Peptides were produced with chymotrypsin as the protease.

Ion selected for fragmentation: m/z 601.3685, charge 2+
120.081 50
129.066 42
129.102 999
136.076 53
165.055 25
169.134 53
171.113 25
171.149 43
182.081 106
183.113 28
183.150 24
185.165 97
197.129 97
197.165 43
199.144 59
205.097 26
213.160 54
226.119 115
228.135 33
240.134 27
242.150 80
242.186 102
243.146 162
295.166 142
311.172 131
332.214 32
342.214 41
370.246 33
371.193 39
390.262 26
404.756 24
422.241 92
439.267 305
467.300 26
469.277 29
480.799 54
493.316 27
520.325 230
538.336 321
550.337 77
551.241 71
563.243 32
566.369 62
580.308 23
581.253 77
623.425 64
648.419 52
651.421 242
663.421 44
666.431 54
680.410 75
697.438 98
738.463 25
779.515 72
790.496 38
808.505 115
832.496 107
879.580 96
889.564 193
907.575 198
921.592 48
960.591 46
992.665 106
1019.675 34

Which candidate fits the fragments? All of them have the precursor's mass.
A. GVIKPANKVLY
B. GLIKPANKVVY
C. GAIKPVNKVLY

GAIKPVNKVLY, choice C. b and y ions with a match: 7 for A, 3 for B and 14 for C.

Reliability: 0.99
Assignments:
mz,ion
129.066,b2+
136.076,imm(Y)
182.081,y1+
242.150,b3+
295.166,y2+
311.172,PVN internal
342.214,VNK internal
370.246,b4+
404.756,b8++
439.267,KPVN internal
467.300,b5+
480.799,y8++
538.336,PVNKV internal
566.369,b6+
651.421,PVNKVL internal
680.410,b7+
790.496,b8-H2O+
808.505,b8+
832.496,y7+
879.580,a9+
889.564,b9-H2O+
907.575,b9+
960.591,y8+